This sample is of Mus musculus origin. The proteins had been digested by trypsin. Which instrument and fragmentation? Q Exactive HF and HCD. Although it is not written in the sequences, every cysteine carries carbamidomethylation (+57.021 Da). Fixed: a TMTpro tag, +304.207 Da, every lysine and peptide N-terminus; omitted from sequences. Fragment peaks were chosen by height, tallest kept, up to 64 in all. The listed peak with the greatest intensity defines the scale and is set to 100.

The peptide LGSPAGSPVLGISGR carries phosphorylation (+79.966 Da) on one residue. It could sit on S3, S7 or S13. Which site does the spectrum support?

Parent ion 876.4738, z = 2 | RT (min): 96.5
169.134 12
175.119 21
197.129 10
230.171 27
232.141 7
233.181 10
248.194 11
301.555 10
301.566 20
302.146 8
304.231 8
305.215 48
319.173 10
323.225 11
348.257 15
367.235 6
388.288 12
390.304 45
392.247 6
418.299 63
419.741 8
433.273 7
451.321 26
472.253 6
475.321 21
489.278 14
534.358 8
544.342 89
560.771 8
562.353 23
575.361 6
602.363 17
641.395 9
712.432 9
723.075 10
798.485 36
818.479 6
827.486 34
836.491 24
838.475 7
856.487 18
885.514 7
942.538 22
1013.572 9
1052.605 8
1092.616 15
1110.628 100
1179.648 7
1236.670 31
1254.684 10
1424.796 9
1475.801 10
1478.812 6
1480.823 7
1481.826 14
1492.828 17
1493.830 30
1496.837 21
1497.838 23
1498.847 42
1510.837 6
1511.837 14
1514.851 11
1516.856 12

With the modification at S3, the peptide reads LGS(+79.97)PAGSPVLGISGR. Compatible with y10 at 942.538, y11 at 1013.572 and y12 at 1110.628: S3. Not compatible: S7. S3, not S13, is consistent with y8 at 798.485, y10 at 942.538 and y12 at 1110.628.

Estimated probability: 99%
Annotation:
| m/z | ion |
|---|---|
| 1110.628 | y12 |
| 544.342 | b3-H3PO4 |
| 418.299 | b1 |
| 305.215 | tag ion |
| 390.304 | a1 |
| 798.485 | y8 |
| 827.486 | precursor-H3PO4++ |
| 1236.670 | y14-H3PO4 |
| 942.538 | y10 |
| 475.321 | b2 |
| 175.119 | y1 |
| 856.487 | b7-H3PO4 |
| 602.363 | y6 |
| 1092.616 | y12-H2O |
| 489.278 | y5 |
| 169.134 | int PV-CO |
| 319.173 | y3 |
| 197.129 | int PV |
| 641.395 | b4-H3PO4 |
| 1013.572 | y11 |
| 712.432 | b5-H3PO4 |
| 302.146 | y3-NH3 |
| 1052.605 | b9-H3PO4 |
| 1179.648 | y13-H3PO4 |
| 232.141 | y2 |
| 885.514 | y9 |
| 367.235 | int PVLG |
| 472.253 | y5-NH3 |